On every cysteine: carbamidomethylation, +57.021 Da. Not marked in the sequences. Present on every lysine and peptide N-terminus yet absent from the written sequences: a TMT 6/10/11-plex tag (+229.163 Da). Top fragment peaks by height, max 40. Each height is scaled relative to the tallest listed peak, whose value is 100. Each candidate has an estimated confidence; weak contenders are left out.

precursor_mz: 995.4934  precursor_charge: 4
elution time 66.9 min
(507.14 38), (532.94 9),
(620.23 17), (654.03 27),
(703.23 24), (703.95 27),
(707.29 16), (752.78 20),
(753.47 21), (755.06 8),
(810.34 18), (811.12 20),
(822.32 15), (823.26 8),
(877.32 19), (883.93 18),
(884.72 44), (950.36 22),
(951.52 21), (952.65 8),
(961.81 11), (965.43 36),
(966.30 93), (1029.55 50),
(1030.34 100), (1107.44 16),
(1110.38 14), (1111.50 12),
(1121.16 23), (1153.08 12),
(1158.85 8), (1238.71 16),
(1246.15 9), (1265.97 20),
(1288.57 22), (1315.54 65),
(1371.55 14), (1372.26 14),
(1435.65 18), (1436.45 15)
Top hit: HLFQPVINQVVDFYQPTCIVLQCGADSLGCDR
Assignment confidence: near certain, 99%
Modified residues: only the fixed ones
Molecular formula: C172[13C]4H273N46[15N]O52S3
Monoisotopic mass: 3977.9429 Da
Precursor error: +0.4 ppm
Explained intensity: 37%
Backbone bonds with an ion: 13 of 31
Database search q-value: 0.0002
Protein's organism: Homo sapiens
Stretches of unproven order: H1-I7, N8-Q9, V10-D12, P16-L21, G24-A25, G29-R32
Fragment annotation:
(507.14 38) y4, (532.94 9) b7++,
(620.23 17) y5, (654.03 27) b9++,
(703.23 24) n/a, (703.95 27) n/a,
(707.29 16) y6, (752.78 20) n/a,
(753.47 21) n/a, (755.06 8) n/a,
(810.34 18) b12++, (811.12 20) n/a,
(822.32 15) y7, (823.26 8) y7 isotope,
(877.32 19) n/a, (883.93 18) b13++,
(884.72 44) n/a, (950.36 22) y9,
(951.52 21) n/a, (952.65 8) n/a,
(961.81 11) y17++, (965.43 36) b14++,
(966.30 93) n/a, (1029.55 50) b15++,
(1030.34 100) n/a, (1107.44 16) y19++,
(1110.38 14) y10, (1111.50 12) y10 isotope,
(1121.16 23) n/a, (1153.08 12) n/a,
(1158.85 8) n/a, (1238.71 16) n/a,
(1246.15 9) n/a, (1265.97 20) n/a,
(1288.57 22) n/a, (1315.54 65) n/a,
(1371.55 14) b21++, (1372.26 14) n/a,
(1435.65 18) b22++, (1436.45 15) n/a

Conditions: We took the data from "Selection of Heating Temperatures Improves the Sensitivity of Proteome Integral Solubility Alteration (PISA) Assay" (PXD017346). The sample originates from Homo sapiens. Lysates reduced (TCEP), alkylated (iodoacetamide), SP3 on-bead Lys-C/trypsin digestion, TMT labelling, pooling, high-pH reversed-phase fractionation into 24 fractions; LC-MS/MS with FAIMS on Orbitrap Fusion. Experimental condition: material: cell line lysate. Digestion was done with trypsin. Run on Orbitrap Fusion, fragmented with CID. Fragment m/z values are accurate only to about 0.5.